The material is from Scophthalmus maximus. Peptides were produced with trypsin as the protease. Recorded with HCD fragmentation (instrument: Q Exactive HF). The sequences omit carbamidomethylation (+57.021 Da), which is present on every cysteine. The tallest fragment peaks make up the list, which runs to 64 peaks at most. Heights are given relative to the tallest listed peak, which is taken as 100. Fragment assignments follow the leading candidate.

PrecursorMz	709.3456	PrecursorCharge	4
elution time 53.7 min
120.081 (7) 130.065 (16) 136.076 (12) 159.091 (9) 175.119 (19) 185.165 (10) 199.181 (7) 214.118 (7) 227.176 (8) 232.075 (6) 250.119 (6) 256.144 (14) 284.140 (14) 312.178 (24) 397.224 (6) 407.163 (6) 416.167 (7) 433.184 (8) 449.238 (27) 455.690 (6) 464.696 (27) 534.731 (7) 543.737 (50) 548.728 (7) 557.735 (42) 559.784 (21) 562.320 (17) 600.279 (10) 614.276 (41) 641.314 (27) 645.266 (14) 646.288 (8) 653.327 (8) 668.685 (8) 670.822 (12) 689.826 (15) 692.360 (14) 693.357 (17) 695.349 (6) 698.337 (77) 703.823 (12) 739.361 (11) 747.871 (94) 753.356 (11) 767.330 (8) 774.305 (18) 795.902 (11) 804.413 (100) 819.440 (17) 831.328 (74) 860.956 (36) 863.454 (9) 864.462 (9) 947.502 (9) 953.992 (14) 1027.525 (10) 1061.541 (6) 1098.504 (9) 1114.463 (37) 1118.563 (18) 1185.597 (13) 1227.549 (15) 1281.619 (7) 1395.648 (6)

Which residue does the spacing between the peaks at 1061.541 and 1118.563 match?
Observed difference: 57.022. Matching residue: glycine (G). Residue mass: 57.021.

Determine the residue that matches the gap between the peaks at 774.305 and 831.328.
Here the gap is 57.023, a match for glycine (G) with its residue mass of 57.021.

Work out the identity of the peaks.
175.119 y1 +R | 312.178 y2 +H | 449.238 y3 +H | 562.320 y4 +L | 819.440 y6 +AW | 947.502 y7 +Q | 1061.541 y8 +N | 1118.563 y9 +G | 559.784 y9^2 | 1281.619 y10 +Y | 641.314 y10^2 | 1395.648 y11 +N | 698.337 y11^2 | 747.871 y12^2 +V | 804.413 y13^2 +L | 860.956 y14^2 +L | 953.992 y15^2 +W | 668.685 y16^3 +P | 433.184 b3 +M(ox)RE | 645.266 b5 +PD | 774.305 b6 +E | 831.328 b7 +G | 416.167 b7^2 | 464.696 b8^2 +P | 1114.463 b9 +W | 557.735 b9^2 | 1227.549 b10 +L | 614.276 b10^2 | 670.822 b11^2 +L | 689.826 y11-NH3^2 | 739.361 y12-NH3^2 | 795.902 y13-NH3^2 | 767.330 b7-CH4SO | 407.163 b7-H2O^2 | 455.690 b8-H2O^2 | 548.728 b9-H2O^2 | 199.181 LL-CO internal | 214.118 VN internal | 227.176 LL internal | 256.144 PW-CO internal | 284.140 PW internal | 397.224 PWL internal | 136.076 imm. Y | 159.091 imm. W

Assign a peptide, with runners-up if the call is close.
M(ox)REPDEGPWLLVNYGNQAWLHHR (confidence 0.99)

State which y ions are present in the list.
y1, y2, y3, y4, y6, y7, y8, y9, y10, y11, y12, y13, y14, y15 and y16.